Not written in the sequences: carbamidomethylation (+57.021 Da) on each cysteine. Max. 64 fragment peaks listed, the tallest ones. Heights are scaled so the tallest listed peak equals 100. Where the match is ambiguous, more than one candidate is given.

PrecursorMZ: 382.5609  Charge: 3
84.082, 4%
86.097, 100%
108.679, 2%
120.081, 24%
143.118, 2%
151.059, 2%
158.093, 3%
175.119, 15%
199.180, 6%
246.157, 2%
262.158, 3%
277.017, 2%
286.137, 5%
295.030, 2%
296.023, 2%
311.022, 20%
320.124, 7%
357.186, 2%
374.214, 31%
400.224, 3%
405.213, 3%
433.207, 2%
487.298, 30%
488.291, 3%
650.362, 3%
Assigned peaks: y1 +R 175.119, y2 +A 246.157, y3 +Q 374.214, y4 +L 487.298, b3 +FDG 320.124, b4 +L 433.207, y1-NH3 158.093, y3-NH3 357.186, a4 405.213, internal DGL 286.137, imm(L/I) 86.097, imm(F) 120.081
Possible sequences:
1) FDGLLILQAR | 99%
Monoisotopic mass: 1144.6604 Da
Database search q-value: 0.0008
From protein: 33 kDa chaperonin (hslO, Q88R81)
Protein positions: 64-73
Species: Pseudomonas putida
Measured neutral mass: 1144.661 Da
Residues whose order the peaks leave open: F1-G3

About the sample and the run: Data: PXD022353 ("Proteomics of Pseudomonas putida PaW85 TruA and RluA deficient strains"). The sample is from Pseudomonas putida KT2440. Conditions of this sample: strain: PaW85 (KT2440 isogenic); material: whole cells; genotype: rluA deletion; medium: M9 glucose + casamino acids; time: mid-log phase. Cleaved with trypsin. Instrument for these spectra: LTQ Orbitrap XL.